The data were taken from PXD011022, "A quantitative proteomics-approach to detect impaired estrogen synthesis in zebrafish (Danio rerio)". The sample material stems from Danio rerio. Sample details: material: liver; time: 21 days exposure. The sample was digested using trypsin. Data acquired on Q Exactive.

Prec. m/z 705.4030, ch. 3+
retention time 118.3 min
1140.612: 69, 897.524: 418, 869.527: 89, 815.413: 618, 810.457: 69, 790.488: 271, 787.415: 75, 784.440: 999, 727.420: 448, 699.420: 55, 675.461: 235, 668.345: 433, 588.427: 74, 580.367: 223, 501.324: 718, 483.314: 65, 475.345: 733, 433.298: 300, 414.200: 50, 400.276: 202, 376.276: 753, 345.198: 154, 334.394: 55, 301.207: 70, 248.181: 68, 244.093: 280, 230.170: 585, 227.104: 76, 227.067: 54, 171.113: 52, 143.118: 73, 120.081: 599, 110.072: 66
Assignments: 376.28 = y1 +K(+229.16), 475.35 = y2 +V, 588.43 = y3 +L, 675.46 = y4 +S, 790.49 = y5 +D, 301.21 = b1 +(+229.16)-A, 400.28 = b2 +V, 501.32 = b3 +T, 727.42 = b5 +PE, 784.44 = b6 +G, 897.52 = b7 +L, 1140.61 = b9 +QD, 483.31 = b3-H2O, 580.37 = b4-H2O, 699.42 = a5, 869.53 = a7, 143.12 = GL-CO internal, 171.11 = GL internal, 227.10 = PE internal, 244.09 = QD internal, 414.20 = GLQD internal, 230.17 = intact tag
Peptide matches:
  (+229.16)-AVTPEGLQDAIDSLVK(+229.16) (prob. 0.99)
Formula: C88[13C]8H162N20[15N]2O30
Theoretical neutral mass: 2113.2036 Da
Mass error: -7.8 ppm
Bond coverage: 12 of 15